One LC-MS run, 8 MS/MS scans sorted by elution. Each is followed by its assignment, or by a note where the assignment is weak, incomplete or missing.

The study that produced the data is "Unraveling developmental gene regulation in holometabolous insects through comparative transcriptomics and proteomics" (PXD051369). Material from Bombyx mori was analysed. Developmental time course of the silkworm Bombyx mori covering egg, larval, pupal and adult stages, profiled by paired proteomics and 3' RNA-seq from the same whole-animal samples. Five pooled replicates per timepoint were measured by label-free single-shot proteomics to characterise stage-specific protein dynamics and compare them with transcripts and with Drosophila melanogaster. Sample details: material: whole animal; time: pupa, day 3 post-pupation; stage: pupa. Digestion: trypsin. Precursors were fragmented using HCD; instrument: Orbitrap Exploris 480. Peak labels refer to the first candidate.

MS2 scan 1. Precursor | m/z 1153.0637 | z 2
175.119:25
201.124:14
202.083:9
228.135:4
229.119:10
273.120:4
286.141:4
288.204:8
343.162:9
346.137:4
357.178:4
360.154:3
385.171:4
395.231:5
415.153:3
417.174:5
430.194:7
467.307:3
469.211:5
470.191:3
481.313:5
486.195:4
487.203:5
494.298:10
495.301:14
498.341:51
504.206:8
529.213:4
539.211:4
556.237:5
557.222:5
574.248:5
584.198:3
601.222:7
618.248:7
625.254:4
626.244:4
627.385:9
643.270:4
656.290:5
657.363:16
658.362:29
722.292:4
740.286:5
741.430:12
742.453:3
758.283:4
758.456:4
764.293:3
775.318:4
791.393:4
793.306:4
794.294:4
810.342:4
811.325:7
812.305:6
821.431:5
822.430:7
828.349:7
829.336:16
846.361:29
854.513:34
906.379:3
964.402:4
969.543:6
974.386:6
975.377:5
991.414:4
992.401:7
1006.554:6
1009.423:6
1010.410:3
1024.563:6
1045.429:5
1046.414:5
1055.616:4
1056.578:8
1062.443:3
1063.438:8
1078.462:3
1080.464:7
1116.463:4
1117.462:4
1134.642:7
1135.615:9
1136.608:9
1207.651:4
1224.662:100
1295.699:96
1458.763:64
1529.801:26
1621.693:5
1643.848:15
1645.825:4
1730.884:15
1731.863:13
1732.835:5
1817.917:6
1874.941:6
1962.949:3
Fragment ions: 175.119 is y1+; 288.204 is y2+; 498.341 is y4+; 627.385 is y5+; 741.430 is y6+; 854.513 is y7+; 969.543 is y8+; 1056.578 is y9+; 1224.662 is y11+; 1295.699 is y12+; 1458.763 is y13+; 1529.801 is y14+; 1643.848 is y15+; 822.430 is y15++; 1730.884 is y16+; 1817.917 is y17+; 1874.941 is y18+; 229.119 is b2+; 343.162 is b3+; 430.194 is b4+; 574.248 is b6+; 775.318 is b8+; 846.361 is b9+; 1009.423 is b10+; 1080.464 is b11+; 481.313 is y4-NH3+; 1135.615 is y10-H2O+; 1136.608 is y10-NH3+; 469.211 is b5-H2O+; 470.191 is b5-NH3+; 556.237 is b6-H2O+; 557.222 is b6-NH3+; 643.270 is b7-H2O+; 828.349 is b9-H2O+; 829.336 is b9-NH3+; 991.414 is b10-H2O+; 992.401 is b10-NH3+; 1062.443 is b11-H2O+; 1063.438 is b11-NH3+; 201.124 is a2+; 202.083 is internal NS; 228.135 is internal LN; 273.120 is internal SNA; 346.137 is internal NSGS; 357.178 is internal LNE; 360.154 is internal SSNA; 656.290 is internal PSDLNE
Suggested sequence: DLNSGSSNAYAAPSDLNEPILR picked at isotope +1
How sure: 99%
Alternative assignments: -
Mods: none
Theoretical neutral mass: 2303.1030 Da
Bonds covered: 18 of 21
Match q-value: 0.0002
Order not fixed by the main ion series: D1-L2, A12-P13, P19-I20

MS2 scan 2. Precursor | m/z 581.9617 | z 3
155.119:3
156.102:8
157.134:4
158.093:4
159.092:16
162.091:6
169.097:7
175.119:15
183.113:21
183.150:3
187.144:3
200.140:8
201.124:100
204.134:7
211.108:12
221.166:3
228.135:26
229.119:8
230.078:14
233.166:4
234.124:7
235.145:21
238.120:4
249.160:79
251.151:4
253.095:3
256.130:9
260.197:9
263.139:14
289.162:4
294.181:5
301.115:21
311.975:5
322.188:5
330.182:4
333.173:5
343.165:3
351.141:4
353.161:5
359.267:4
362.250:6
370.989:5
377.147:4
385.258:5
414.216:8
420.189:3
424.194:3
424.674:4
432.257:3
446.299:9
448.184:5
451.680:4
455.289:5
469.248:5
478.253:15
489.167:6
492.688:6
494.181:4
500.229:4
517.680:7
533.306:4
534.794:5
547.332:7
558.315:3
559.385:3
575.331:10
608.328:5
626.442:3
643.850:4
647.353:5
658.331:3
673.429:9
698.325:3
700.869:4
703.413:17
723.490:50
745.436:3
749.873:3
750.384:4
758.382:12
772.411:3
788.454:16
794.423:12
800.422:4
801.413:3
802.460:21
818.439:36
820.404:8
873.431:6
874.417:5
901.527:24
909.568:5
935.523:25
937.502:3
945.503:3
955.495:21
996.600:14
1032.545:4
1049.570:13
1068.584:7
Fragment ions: 175.119 is y1+; 432.257 is y4+; 533.306 is y5+; 703.413 is y7+; 818.439 is y8+; 955.495 is y9+; 478.253 is y9++; 1068.584 is y10+; 534.794 is y10++; 608.328 is y11++; 643.850 is y12++; 700.869 is y13++; 758.382 is y14++; 229.119 is b2+; 158.093 is y1-NH3+; 800.422 is y8-H2O+; 801.413 is y8-NH3+; 469.248 is y9-H2O++; 749.873 is y14-NH3++; 211.108 is b2-H2O+; 201.124 is a2+; 301.115 is internal DNA; 343.165 is internal IDN; 448.184 is internal DNAF
Suggested sequence: DIDNAFLHN(deam)GITSGLR
How sure: 99%
Alternative assignments: -
Mods: deamidation on N9
Theoretical neutral mass: 1742.8588 Da
Mass error: +2.6 ppm
Bonds covered: 11 of 15
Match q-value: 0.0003
Order not fixed by the main ion series: D1-I2, G10-I11, S13-L15

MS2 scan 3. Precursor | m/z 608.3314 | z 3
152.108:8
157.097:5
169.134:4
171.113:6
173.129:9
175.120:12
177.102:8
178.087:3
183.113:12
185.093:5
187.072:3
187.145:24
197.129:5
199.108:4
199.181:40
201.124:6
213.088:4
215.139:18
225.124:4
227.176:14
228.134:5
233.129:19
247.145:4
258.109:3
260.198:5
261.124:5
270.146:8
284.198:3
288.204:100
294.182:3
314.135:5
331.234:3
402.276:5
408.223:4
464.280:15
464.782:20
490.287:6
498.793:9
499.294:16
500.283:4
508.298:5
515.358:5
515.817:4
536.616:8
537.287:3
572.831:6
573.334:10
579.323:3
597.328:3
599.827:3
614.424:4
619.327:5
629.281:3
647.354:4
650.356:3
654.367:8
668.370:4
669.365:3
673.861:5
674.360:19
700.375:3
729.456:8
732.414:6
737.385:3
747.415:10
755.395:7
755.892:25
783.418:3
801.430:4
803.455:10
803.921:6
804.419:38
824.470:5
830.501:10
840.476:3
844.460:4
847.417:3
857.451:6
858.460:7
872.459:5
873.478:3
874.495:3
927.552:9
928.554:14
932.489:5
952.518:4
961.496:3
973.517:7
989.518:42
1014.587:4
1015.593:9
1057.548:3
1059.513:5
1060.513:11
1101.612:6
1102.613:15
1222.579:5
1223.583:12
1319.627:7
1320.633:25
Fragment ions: 175.120 is y1+; 288.204 is y2+; 500.283 is y4+; 647.354 is y5+; 572.831 is y9++; 673.861 is y11++; 755.395 is y12++; 803.921 is y13++; 215.139 is b2+; 197.129 is b2-H2O+; 294.182 is b3-H2O+; 187.145 is a2+; 284.198 is a3+; 573.334 is y9++ 13C; 674.360 is y11++ 13C; 755.892 is y12++ 13C; 804.419 is y13++ 13C
Suggested sequence: LTPYSDDRLIFPDIR picked at isotope +2
How sure: 90%
Alternative assignments: -
Mods: none
Theoretical neutral mass: 1819.9468 Da
Bonds covered: 8 of 14
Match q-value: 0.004
Order not fixed by the main ion series: L1-T2, S5-D6, D7-I10, P12-D13

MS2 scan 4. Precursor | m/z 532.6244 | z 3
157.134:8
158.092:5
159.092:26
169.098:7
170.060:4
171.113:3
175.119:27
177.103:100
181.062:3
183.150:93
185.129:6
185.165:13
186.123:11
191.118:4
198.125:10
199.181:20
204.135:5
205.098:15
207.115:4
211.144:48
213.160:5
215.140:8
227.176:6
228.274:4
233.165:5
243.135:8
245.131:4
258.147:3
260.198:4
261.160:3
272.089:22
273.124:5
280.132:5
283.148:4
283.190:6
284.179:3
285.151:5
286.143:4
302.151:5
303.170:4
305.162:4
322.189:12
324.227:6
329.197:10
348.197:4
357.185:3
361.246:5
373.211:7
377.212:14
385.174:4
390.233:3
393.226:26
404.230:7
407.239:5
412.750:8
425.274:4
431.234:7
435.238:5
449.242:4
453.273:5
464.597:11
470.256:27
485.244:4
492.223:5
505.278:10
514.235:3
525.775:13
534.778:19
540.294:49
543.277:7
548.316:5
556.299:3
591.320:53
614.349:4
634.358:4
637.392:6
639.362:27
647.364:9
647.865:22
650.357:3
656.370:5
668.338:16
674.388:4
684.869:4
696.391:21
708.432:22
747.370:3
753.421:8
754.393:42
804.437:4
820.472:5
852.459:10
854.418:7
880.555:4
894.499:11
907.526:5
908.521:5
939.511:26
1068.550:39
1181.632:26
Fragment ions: 175.119 is y1+; 322.189 is y2+; 393.226 is y3+; 540.294 is y4+; 639.362 is y5+; 754.393 is y6+; 939.511 is y7+; 470.256 is y7++; 1068.550 is y8+; 534.778 is y8++; 1181.632 is y9+; 591.320 is y9++; 647.865 is y10++; 696.391 is y11++; 464.597 is y11+++; 205.098 is b2+; 302.151 is b3+; 158.092 is y1-NH3+; 305.162 is y2-NH3+; 525.775 is y8-H2O++; 177.103 is a2+; 183.150 is internal PI-CO; 199.181 is internal II-CO; 211.144 is internal PI; 215.140 is internal IE-CO; 227.176 is internal II; 243.135 is internal IE; 245.131 is internal FP; 324.227 is internal PII; 453.273 is internal PIIE; 543.277 is internal IEK(cam)D; 753.421 is internal PIIEK(cam)D
Suggested sequence: GFPIIEK(cam)DVFAFR
How sure: 75%
Alternative assignments: -

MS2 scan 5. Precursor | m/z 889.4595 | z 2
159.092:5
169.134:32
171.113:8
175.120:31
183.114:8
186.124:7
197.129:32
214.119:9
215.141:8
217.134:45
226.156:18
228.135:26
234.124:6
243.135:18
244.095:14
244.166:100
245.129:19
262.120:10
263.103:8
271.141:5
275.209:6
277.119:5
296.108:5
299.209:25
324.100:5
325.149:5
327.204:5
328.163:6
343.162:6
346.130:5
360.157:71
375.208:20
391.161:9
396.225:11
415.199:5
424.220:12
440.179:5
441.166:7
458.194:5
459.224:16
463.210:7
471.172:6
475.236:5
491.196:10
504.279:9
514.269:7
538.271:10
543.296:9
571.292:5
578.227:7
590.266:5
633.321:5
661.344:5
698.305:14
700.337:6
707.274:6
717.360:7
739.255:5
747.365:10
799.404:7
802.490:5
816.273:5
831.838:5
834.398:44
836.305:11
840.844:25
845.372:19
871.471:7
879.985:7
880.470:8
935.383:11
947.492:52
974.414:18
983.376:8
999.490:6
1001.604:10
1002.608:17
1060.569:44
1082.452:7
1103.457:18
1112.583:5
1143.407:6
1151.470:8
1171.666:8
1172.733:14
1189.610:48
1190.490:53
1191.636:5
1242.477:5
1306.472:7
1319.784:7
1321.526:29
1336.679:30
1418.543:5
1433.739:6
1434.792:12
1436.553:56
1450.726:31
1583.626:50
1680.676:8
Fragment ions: 175.120 is y1+; 504.279 is y4+; 633.321 is y5+; 747.365 is y6+; 834.398 is y7+; 1060.569 is y9+; 1189.610 is y10+; 1336.679 is y11+; 1450.726 is y12+; 171.113 is b2+; 228.135 is b3+; 327.204 is b4+; 717.360 is b7+; 424.220 is b5-NH3+; 571.292 is b6-NH3+; 700.337 is b7-NH3+; 299.209 is a4+; 214.119 is internal GGV; 271.141 is internal GVN; 328.163 is internal GGVN; 391.161 is internal NFE
Suggested sequence: IGGVNFEILSNETLDR picked at isotope +1
How sure: 99%
Alternative assignments: -
Mods: none
Theoretical neutral mass: 1775.9054 Da
Bonds covered: 11 of 15
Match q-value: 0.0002
Order not fixed by the main ion series: I1-G2, T13-D15

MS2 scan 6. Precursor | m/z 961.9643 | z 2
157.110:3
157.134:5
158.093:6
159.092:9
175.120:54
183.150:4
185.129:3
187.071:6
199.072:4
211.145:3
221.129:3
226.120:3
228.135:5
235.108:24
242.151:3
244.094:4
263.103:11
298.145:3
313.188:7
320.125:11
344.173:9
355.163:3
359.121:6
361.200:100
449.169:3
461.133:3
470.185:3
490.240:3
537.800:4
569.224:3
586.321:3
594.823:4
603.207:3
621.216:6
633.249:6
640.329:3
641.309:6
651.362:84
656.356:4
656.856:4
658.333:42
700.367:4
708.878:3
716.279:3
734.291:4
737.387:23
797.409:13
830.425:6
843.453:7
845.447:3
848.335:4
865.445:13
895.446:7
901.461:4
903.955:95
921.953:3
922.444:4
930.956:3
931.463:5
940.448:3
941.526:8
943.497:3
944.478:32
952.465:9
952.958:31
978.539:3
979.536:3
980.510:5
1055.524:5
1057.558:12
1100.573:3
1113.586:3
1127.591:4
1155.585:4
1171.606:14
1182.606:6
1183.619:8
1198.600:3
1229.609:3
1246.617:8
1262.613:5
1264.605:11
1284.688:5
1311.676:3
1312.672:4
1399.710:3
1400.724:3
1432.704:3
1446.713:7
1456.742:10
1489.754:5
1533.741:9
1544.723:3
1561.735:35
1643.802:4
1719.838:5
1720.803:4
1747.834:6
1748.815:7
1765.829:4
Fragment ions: 175.120 is y1+; 361.200 is y2+; 490.240 is y3+; 658.333 is y5+; 537.800 is y8++; 594.823 is y9++; 651.362 is y10++; 708.878 is y11++; 737.387 is y12++; 830.425 is y14++; 903.955 is y15++; 263.103 is b2+; 320.125 is b3+; 449.169 is b4+; 621.216 is b6+; 734.291 is b7+; 848.335 is b8+; 1264.605 is b11+; 1432.704 is b13+; 1561.735 is b14+; 1747.834 is b15+; 157.110 is y1-H2O+; 158.093 is y1-NH3+; 344.173 is y2-NH3+; 640.329 is y5-H2O+; 641.309 is y5-NH3+; 797.409 is y6-NH3+; 943.497 is y7-H2O+; 944.478 is y7-NH3+; 1057.558 is y8-NH3+; 1171.606 is y9-NH3+; 1284.688 is y10-NH3+; 1399.710 is y11-NH3+; 700.367 is y11-NH3++; 1456.742 is y12-NH3+; 895.446 is y15-NH3++; 603.207 is b6-H2O+; 716.279 is b7-H2O+; 1544.723 is b14-NH3+; 235.108 is a2+; 1533.741 is a14+; 952.465 is prec-H2O++; 952.958 is prec-NH3++; 187.071 is internal GE; 228.135 is internal LN; 244.094 is internal GEG; 359.121 is internal GEGD; 159.092 is immonium W; 1400.724 is y11-NH3+ 13C
Suggested sequence: DFGEGDLNIFRPAEWR picked at isotope +1
How sure: 99%
Alternative assignments: -
Mods: none
Theoretical neutral mass: 1920.9119 Da
Bonds covered: 12 of 15
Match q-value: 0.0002
Order not fixed by the main ion series: I9-R11, P12-A13

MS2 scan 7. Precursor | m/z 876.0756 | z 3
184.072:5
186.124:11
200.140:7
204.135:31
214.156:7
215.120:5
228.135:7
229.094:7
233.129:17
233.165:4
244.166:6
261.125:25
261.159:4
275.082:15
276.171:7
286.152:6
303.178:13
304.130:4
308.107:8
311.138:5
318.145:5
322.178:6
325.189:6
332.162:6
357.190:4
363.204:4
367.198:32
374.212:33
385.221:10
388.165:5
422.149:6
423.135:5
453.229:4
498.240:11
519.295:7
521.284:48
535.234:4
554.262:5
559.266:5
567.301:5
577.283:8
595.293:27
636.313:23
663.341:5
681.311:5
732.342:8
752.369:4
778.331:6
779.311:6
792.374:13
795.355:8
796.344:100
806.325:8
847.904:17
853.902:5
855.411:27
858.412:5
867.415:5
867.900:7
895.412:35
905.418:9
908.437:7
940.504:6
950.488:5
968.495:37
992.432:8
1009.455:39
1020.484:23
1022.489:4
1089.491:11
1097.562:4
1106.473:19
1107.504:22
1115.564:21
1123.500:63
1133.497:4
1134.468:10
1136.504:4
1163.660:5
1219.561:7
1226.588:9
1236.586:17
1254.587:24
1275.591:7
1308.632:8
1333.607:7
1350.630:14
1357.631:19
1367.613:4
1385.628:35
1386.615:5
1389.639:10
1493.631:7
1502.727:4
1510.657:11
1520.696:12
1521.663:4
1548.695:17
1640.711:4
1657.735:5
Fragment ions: 303.178 is y2+; 374.212 is y3+; 521.284 is y4+; 636.313 is y5+; 796.344 is y6+; 895.412 is y7+; 1009.455 is y8+; 1123.500 is y9+; 1236.586 is y10+; 1350.630 is y11+; 1510.657 is y12+; 1657.735 is y13+; 276.171 is b2+; 363.204 is b3+; 595.293 is b5+; 855.411 is b7+; 968.495 is b8+; 1115.564 is b9+; 1275.591 is b10+; 1389.639 is b11+; 1502.727 is b12+; 286.152 is y2-NH3+; 357.190 is y3-NH3+; 778.331 is y6-H2O+; 779.311 is y6-NH3+; 992.432 is y8-NH3+; 1106.473 is y9-NH3+; 1219.561 is y10-NH3+; 1333.607 is y11-NH3+; 1493.631 is y12-NH3+; 1640.711 is y13-NH3+; 577.283 is b5-H2O+; 950.488 is b8-H2O+; 1097.562 is b9-H2O+; 567.301 is a5+; 940.504 is a8+; 200.140 is internal NL-CO; 228.135 is internal NL; 229.094 is internal NN; 233.129 is internal PY-CO; 233.165 is internal LF-CO; 261.125 is internal PY; 261.159 is internal LF; 275.082 is internal C(cam)N; 308.107 is internal FC(cam); 388.165 is internal C(cam)NL; 422.149 is internal FC(cam)N; 423.135 is internal C(cam)DF; 535.234 is internal LFC(cam)N; 681.311 is internal PYLFC(cam); 795.355 is internal PYLFC(cam)N
Suggested sequence: KFSTMPYLFC(cam)NLNNVC(cam)DFAQR picked at isotope +1
How sure: 99%
Alternative assignments: -
Mods: carbamidomethylation on C10 and carbamidomethylation on C16
Theoretical neutral mass: 2624.1974 Da
Bonds covered: 16 of 20
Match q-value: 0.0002
Order not fixed by the main ion series: K1-F2, T4-M5, P6-Y7, Q20-R21

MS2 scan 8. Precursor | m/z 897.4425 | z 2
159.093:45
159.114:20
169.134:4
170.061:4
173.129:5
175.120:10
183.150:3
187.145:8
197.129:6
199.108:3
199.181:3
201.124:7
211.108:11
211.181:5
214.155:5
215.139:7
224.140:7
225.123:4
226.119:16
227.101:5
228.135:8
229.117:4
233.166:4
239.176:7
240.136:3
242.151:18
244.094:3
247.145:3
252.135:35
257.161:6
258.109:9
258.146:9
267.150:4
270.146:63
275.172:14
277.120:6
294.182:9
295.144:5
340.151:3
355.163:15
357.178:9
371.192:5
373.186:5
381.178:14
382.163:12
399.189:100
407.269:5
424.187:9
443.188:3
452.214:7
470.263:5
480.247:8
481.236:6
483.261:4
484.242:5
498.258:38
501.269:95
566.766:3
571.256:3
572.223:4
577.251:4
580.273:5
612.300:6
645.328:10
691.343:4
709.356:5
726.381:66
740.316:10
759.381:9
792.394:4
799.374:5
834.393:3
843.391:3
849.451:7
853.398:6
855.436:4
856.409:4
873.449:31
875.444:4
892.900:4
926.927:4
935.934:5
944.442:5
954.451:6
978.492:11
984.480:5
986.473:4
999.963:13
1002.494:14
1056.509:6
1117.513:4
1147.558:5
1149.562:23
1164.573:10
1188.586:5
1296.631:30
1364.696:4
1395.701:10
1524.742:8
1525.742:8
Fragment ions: 275.172 is y2+; 501.269 is y4+; 726.381 is y6+; 873.449 is y7+; 1002.494 is y8+; 1149.562 is y9+; 1296.631 is y10+; 1395.701 is y11+; 1524.742 is y12+; 270.146 is b2+; 399.189 is b3+; 498.258 is b4+; 645.328 is b5+; 792.394 is b6+; 257.161 is y2-H2O+; 258.146 is y2-NH3+; 483.261 is y4-H2O+; 484.242 is y4-NH3+; 612.300 is y5-NH3+; 709.356 is y6-NH3+; 855.436 is y7-H2O+; 984.480 is y8-H2O+; 566.766 is y9-NH3++; 252.135 is b2-H2O+; 381.178 is b3-H2O+; 382.163 is b3-NH3+; 480.247 is b4-H2O+; 481.236 is b4-NH3+; 1147.558 is b9-H2O+; 242.151 is a2+; 371.192 is a3+; 470.263 is a4+; 199.108 is internal PE-CO; 201.124 is internal EV-CO; 211.108 is internal EV-H2O; 226.119 is internal PQ; 227.101 is internal PE; 229.117 is internal EV; 247.145 is internal VF; 258.109 is internal QE; 267.150 is internal FF-CO; 277.120 is internal FE; 295.144 is internal FF; 355.163 is internal QPE; 357.178 is internal QEV; 373.186 is internal FPQ; 424.187 is internal FFE; 452.214 is internal PQPE; 571.256 is internal FFEF; 580.273 is internal PQPEQ; 1525.742 is y12+ 13C
Suggested sequence: (ac)-VQEVFFEFPQPEQK
How sure: 90%
Alternative assignments: -
Mods: acetylation on the N-terminus
Theoretical neutral mass: 1792.8672 Da
Mass error: +1.8 ppm
Bonds covered: 9 of 13
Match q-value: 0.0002
Order not fixed by the main ion series: V1-Q2, P9-Q10, P11-E12, Q13-K14